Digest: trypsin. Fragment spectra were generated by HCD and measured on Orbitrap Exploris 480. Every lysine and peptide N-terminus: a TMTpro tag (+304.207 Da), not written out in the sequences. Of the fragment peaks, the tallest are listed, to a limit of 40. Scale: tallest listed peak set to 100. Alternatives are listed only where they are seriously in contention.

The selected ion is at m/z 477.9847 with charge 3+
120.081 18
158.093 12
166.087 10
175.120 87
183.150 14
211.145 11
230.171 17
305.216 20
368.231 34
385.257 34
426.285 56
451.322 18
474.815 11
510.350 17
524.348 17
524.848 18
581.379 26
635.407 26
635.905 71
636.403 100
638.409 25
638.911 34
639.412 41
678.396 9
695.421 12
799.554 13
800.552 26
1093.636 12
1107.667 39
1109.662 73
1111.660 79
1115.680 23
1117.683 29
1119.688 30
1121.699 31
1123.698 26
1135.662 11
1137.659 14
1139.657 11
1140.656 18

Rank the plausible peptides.
KNPVPLR
Est. probability: 0.99
Close rivals: none close

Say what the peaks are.
158.093: y1-NH3
175.120: y1
305.216: whole tag
368.231: y3-NH3
385.257: y3
426.285: b2(2+)
474.815: b3(2+)
524.348: b4(2+)
524.848: b4(2+)+i
581.379: y5
678.396: y6-NH3
695.421: y6

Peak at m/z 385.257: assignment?
Peak m/z 385.257 -> y3: the last 3 residues (PLR), charge 1+.

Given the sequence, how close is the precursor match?
Calculated m/z: 477.9812; error: +7.3 ppm.

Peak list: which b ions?
b2, b3 and b4.